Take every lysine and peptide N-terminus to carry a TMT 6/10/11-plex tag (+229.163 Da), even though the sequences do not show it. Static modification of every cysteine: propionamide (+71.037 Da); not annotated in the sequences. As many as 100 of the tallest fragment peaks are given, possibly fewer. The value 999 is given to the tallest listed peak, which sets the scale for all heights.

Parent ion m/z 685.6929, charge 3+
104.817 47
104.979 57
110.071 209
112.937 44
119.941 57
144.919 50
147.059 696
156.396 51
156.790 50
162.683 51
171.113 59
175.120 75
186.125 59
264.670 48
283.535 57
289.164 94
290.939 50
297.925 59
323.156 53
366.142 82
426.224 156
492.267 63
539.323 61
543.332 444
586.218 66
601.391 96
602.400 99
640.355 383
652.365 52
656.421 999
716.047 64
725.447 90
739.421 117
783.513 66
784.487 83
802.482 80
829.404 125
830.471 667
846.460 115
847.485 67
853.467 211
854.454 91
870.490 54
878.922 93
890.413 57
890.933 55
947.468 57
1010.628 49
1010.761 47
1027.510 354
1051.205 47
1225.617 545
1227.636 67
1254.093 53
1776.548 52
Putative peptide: EALICPTCNVTIHNR
Posterior probability: 0.99
Modified residues: only the fixed ones
Theoretical neutral mass: 2054.0604 Da
Mass error: -1.7 ppm
Fragment annotation:
175.120	y1
289.164	y2
426.224	y3
640.355	y5
739.421	y6
853.467	y7
1027.510	y8
1225.617	y10
543.332	b3
656.421	b4
830.471	b5
110.071	imm. H

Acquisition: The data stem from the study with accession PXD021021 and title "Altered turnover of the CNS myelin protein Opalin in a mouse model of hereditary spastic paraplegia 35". Sampled organism(s): Mus musculus. Experimental condition: material: brain myelin; mixed conditions: wild type and FA2H knockout at 6, 13 and 17 months. Proteins were subjected to digestion with trypsin. MS used: LTQ Orbitrap Velos. Charge deconvolution was applied to those fragments whose charge was readable.